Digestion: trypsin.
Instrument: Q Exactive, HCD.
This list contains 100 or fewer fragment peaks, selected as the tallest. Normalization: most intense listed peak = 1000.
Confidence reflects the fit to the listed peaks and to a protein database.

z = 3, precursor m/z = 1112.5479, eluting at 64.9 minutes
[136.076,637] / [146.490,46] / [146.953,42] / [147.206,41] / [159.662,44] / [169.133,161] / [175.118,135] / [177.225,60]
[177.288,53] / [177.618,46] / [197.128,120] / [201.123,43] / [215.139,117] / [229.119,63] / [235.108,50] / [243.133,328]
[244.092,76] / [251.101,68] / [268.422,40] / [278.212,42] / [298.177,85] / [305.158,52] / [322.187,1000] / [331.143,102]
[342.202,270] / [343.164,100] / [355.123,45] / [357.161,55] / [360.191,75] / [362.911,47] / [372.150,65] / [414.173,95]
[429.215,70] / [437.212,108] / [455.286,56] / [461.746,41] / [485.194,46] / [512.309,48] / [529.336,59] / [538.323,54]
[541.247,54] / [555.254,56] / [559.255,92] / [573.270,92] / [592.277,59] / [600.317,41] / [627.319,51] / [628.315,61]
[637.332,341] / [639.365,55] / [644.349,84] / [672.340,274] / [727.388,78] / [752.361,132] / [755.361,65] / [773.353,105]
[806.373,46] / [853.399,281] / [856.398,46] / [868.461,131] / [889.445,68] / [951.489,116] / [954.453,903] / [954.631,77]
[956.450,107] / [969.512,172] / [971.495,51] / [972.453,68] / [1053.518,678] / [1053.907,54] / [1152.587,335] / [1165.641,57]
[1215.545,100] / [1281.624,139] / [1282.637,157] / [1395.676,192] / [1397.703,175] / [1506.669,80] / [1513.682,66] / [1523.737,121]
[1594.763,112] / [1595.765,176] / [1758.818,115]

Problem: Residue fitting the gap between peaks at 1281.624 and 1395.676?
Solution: Peak-to-peak difference 114.052; matches asparagine (N), residue mass 114.043.

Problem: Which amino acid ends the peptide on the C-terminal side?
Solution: R, arginine.

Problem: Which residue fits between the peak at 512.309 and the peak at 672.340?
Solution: Subtraction gives 160.031, which matches the residue mass of cysteine (C) with carbamidomethylation (160.031).

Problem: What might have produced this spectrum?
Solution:
* LEVLGC[Carbamidomethyl]PVTPVYSYYAQNEVVTTDSLDFR | confident

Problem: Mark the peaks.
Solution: 322.187 y2, 954.453 y8, 1053.518 y9, 136.076 immonium Y, 637.332 y5, 1152.587 y10, 243.133 b2, 853.399 y7, 672.340 b6, 342.202 b3, 1395.676 y12, 1595.765 y14 M+1, 1397.703 b13-H2O, 969.512 b9, 169.133 internal PV-CO, 1282.637 y11 M+1, 1281.624 y11, 175.118 y1, 752.361 y6, 868.461 b8, 1523.737 y13, 197.128 internal PV, 215.139 a2, 951.489 b9-H2O, 1594.763 y14, 437.212 y3, 773.353 internal PVYSYY, 331.143 internal LGC[Carbamidomethyl], 343.164 internal NEV, 298.177 internal PVT, 244.092 internal NE, 360.191 internal PVY, 251.101 internal YS, 372.150 internal QNE, 229.119 internal EV, 1165.641 b11, 455.286 b4, 357.161 internal C[Carbamidomethyl]PV, 305.158 y2-NH3, 235.108 internal YA, 512.309 b5, 201.123 internal VT

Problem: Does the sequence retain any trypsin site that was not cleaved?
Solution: No missed sites.